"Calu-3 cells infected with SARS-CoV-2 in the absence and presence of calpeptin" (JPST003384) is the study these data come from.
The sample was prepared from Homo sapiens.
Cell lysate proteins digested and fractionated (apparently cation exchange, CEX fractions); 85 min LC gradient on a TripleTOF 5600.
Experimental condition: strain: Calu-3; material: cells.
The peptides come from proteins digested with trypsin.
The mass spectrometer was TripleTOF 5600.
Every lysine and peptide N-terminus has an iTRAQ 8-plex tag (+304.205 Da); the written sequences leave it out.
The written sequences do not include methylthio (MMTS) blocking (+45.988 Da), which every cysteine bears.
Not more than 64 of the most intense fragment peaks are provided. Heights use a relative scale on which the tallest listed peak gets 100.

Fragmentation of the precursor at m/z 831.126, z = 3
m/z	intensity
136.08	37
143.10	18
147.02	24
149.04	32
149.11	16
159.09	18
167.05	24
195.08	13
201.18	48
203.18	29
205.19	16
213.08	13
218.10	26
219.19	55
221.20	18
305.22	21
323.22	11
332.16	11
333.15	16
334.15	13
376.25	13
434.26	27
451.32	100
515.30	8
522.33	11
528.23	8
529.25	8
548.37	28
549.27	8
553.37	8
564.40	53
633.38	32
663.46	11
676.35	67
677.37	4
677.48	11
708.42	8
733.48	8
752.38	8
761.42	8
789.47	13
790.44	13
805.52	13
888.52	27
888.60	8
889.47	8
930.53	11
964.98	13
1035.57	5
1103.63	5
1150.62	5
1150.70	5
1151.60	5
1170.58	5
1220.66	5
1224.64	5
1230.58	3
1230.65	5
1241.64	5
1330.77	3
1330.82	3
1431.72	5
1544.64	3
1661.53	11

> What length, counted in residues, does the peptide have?
16 residues.

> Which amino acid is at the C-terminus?
The residue is lysine (K).

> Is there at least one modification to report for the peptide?
None.

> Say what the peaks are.
136.08 immonium Y, 434.26 b_1, 451.32 y_1, 564.40 y_2, 676.35 b_3, 677.48 y_3, 888.52 b_5, 1035.57 b_6, 1220.66 b_8

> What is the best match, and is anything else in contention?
{"EQNIVFNAETYSNLIK": "99%"}